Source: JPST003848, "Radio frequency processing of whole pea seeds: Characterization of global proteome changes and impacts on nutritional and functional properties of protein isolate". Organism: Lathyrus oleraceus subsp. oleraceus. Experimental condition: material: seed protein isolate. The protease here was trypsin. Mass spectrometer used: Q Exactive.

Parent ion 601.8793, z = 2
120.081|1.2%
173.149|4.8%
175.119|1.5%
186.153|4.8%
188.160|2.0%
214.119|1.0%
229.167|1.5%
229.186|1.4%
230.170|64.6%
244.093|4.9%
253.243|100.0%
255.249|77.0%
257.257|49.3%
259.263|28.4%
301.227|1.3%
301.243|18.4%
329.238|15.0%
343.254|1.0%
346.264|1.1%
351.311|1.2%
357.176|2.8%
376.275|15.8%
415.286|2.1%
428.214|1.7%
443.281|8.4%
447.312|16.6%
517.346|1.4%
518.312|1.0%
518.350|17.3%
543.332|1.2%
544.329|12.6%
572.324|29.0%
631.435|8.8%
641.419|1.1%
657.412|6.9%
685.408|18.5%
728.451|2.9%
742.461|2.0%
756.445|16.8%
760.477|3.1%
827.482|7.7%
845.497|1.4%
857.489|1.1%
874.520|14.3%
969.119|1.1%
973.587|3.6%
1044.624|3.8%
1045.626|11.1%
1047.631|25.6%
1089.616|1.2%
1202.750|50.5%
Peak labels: {"y1 +K[+229.1629]": 376.275, "y2 +A": 447.312, "y3 +A": 518.350, "y4 +L": 631.435, "y5 +E": 760.477, "y6 +N": 874.520, "b1 +[+229.1629]-V": 329.238, "b2 +N": 443.281, "b3 +E": 572.324, "b4 +L": 685.408, "b5 +A": 756.445, "b6 +A": 827.482, "y5-H2O": 742.461, "y6-NH3": 857.489, "a1": 301.243, "a2": 415.286, "a3": 544.329, "a4": 657.412, "a5": 728.451, "precursor": 1202.750, "int NEL": 357.176, "int NELA": 428.214, "whole tag": 230.170}
Peptide: [+229.1629]-VNELAAK[+229.1629] [0.99]
Precursor mass error: +0.4 ppm
Intensity explained: 50%
Protein match: NADP-dependent oxidoreductase domain-containing protein (KIW84_035721, A0A9D5B148)
Location: 330-336
Protein's organism: Pisum sativum
Precursor neutral mass: 1201.744 Da
Order taken from the database: none